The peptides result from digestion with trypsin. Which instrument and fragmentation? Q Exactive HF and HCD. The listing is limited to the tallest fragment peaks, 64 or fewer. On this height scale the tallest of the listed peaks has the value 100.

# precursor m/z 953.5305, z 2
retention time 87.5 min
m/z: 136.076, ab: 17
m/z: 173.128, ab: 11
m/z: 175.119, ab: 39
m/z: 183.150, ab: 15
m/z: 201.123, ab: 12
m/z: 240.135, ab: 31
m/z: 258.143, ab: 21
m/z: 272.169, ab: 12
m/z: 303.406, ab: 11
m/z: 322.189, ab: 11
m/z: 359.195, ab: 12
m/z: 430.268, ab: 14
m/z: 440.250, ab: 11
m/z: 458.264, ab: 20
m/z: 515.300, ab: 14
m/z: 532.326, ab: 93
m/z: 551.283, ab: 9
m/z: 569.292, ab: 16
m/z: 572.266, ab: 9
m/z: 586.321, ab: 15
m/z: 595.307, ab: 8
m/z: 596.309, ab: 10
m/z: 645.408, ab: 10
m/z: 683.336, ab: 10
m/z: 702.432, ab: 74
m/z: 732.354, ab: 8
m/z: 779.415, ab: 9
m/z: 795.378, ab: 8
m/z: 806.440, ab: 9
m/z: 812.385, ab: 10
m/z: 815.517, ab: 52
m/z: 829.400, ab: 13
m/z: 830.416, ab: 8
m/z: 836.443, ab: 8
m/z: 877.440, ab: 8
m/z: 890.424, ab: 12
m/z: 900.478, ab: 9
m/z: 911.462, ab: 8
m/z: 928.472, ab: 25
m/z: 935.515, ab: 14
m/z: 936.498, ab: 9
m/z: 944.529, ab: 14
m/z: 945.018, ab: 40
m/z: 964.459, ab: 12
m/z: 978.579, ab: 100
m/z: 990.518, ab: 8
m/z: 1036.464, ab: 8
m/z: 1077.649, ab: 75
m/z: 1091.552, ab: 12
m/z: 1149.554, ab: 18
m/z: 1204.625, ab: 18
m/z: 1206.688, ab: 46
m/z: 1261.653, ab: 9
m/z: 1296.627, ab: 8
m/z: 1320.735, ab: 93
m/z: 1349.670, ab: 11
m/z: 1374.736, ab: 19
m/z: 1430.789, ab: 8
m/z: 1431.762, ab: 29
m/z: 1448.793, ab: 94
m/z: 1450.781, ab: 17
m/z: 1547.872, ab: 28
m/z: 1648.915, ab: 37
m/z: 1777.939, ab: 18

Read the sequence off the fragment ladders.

Given a precursor m/z of 953.5305 and a charge of 2+, the neutral mass equals 1905.046 Da.

With water plus a proton (19.018) as the starting point, the y ladder from the C-terminus reads:
y1 175.119: +156.101 = R
y2 322.189: +147.070 = F
y4 532.326: +210.137 = a gap (could be L/I + P, in either order)
y5 645.408: +113.082 = L/I
y6 702.432: +57.024 = G
y7 815.517: +113.085 = L/I
y8 978.579: +163.062 = Y
y9 1077.649: +99.070 = V
y10 1206.688: +129.039 = E
y11 1320.735: +114.047 = N
y12 1448.793: +128.058 = Q
y13 1547.872: +99.079 = V
y14 1648.915: +101.043 = T
y15 1777.939: +129.024 = E
Beyond the last y ion, up to the whole peptide (MH+): 128.11 = K

b fragments, read from the N-terminus, starting with one proton (1.007):
b2 258.143: +257.136 = a gap (could be A + W, or E + K, or R + T, in either order)
b3 359.195: +101.052 = T
b4 458.264: +99.069 = V
b5 586.321: +128.057 = Q
b7 829.400: +243.079 = a gap (could be D + Q, or E + N, in either order)
b8 928.472: +99.072 = V
b9 1091.552: +163.080 = Y
b10 1204.625: +113.073 = L/I
b11 1261.653: +57.028 = G
b12 1374.736: +113.083 = L/I

Sequence with mass gaps: KETVQNEVYLGL[210.137]FR. Mass does not tell L from I, so L stands for either.

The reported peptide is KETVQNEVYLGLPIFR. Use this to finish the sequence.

210.137 = PI (calculated 210.137)
Peptide mass: 1905.036 Da (calculated).

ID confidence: almost certain
Fragment matches: 136.076 -> Y immonium; 173.128 -> internal TV-CO; 175.119 -> y1; 201.123 -> internal TV; 240.135 -> b2-H2O; 258.143 -> b2; 322.189 -> y2; 359.195 -> b3; 430.268 -> a4; 440.250 -> b4-H2O; 458.264 -> b4; 515.300 -> y4-NH3; 532.326 -> y4; 569.292 -> b5-NH3; 586.321 -> b5; 645.408 -> y5; 683.336 -> b6-NH3; 702.432 -> y6; 812.385 -> b7-NH3; 815.517 -> y7; 829.400 -> b7; 900.478 -> a8; 911.462 -> b8-NH3; 928.472 -> b8; 944.529 -> precursor-H2O(2+); 945.018 -> precursor-NH3(2+); 978.579 -> y8; 1077.649 -> y9; 1091.552 -> b9; 1204.625 -> b10; 1206.688 -> y10; 1261.653 -> b11; 1320.735 -> y11; 1374.736 -> b12; 1430.789 -> y12-H2O; 1431.762 -> y12-NH3; 1448.793 -> y12; 1547.872 -> y13; 1648.915 -> y14; 1777.939 -> y15